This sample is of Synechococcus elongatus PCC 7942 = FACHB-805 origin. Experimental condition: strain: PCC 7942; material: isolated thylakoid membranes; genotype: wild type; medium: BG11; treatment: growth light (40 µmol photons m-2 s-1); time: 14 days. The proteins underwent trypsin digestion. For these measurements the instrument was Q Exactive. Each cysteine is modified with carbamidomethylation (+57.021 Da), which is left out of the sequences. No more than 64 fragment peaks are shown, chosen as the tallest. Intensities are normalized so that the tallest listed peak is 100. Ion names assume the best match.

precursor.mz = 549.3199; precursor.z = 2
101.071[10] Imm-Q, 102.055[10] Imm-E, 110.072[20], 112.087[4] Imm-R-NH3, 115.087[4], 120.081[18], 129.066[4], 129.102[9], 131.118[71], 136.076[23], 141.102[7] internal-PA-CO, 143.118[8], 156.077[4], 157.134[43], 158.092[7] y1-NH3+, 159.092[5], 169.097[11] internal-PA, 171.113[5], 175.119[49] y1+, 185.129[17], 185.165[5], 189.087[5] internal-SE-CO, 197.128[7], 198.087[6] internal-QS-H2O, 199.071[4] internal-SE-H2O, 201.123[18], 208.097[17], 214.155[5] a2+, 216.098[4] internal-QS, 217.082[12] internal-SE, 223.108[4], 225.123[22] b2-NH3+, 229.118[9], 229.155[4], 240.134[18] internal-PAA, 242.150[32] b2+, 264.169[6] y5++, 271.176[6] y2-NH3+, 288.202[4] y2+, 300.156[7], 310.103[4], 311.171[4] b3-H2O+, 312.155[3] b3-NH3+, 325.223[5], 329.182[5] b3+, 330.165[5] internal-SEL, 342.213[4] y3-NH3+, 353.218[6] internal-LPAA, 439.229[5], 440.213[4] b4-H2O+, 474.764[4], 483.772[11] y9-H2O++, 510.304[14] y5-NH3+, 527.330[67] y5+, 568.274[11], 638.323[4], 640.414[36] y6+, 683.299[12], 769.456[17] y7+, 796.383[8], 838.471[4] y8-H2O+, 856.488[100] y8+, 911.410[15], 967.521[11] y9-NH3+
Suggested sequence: LQSELPAAIR (prob. 0.99)
Modifications: none | Theoretical neutral mass: 1096.6241 Da | Precursor mass error: +1.1 ppm | Share of listed intensity explained: 58% | Bond coverage: 6 of 9 | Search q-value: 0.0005 | Protein's organism: Synechococcus elongatus
Likely also present: ALDLDETYR, 2+, precursor 548.27. Ions: b2+ 185.13, b3+ 300.16, y3+ 439.23, y4+ 568.27, y5+ 683.30, y6+ 796.38, y7+ 911.41